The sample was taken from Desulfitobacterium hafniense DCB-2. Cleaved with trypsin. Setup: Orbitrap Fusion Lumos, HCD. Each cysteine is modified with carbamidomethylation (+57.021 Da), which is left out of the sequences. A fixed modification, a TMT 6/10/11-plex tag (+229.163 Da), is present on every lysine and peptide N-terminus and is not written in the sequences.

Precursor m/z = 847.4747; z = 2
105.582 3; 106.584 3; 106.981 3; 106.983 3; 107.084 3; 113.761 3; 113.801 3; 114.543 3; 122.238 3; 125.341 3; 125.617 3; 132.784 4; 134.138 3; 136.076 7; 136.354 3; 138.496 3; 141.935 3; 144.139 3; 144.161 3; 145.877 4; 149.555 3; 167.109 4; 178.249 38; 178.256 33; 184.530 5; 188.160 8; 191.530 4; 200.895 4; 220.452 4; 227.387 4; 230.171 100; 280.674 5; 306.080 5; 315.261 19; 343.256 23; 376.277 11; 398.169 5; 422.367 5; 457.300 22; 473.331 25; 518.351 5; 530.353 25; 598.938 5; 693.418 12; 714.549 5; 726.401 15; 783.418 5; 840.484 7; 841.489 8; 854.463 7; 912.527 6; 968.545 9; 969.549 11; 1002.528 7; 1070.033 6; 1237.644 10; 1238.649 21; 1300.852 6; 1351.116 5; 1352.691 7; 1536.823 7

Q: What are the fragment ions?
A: {"376.277": "y1", "473.331": "y2", "530.353": "y3", "693.418": "y4", "840.484": "y5", "968.545": "y7", "1237.644": "y10", "343.256": "b1", "457.300": "b2", "726.401": "b5", "783.418": "b6", "854.463": "b7", "315.261": "a1", "398.169": "internal-PGDGA", "136.076": "immonium Y", "230.171": "intact tag"}

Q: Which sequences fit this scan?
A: INPGDGAFYGPK
Reliability: firm
Other possibilities: none found

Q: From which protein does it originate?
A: Threonine--tRNA ligase (thrS, B8FZH0), residues 453 to 464.

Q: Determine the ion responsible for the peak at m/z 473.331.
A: The m/z 473.331 peak is y2, meaning the last 2 residues (PK), charge 1+.